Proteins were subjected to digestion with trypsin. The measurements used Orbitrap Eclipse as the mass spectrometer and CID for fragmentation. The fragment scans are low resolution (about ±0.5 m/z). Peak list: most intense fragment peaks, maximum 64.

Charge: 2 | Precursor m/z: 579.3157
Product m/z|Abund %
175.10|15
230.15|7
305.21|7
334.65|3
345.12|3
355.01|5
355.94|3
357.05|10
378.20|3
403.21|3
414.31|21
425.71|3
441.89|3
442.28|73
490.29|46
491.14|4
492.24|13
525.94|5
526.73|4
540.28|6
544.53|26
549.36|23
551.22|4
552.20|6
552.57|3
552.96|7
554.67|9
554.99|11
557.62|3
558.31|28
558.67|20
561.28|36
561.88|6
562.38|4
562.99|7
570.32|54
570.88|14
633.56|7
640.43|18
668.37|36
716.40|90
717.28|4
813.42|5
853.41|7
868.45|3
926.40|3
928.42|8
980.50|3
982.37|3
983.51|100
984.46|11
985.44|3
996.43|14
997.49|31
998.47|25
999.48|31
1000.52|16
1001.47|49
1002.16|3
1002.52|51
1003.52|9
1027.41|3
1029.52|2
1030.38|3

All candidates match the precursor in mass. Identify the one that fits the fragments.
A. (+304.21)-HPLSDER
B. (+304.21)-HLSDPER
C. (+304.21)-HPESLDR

The answer is C.

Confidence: 98%
Annotated peaks: 983.51 = b6 | 716.40 = y6 | 442.28 = b1 | 570.32 = prec-H2O++ | 490.29 = y4 | 668.37 = b3 | 414.31 = a1 | 640.43 = a3 | 175.10 = y1 | 492.24 = b6++ | 984.46 = b6 iso1 | 717.28 = y6 iso1 | 491.14 = y4 iso1 | 868.45 = b5 | 403.21 = y3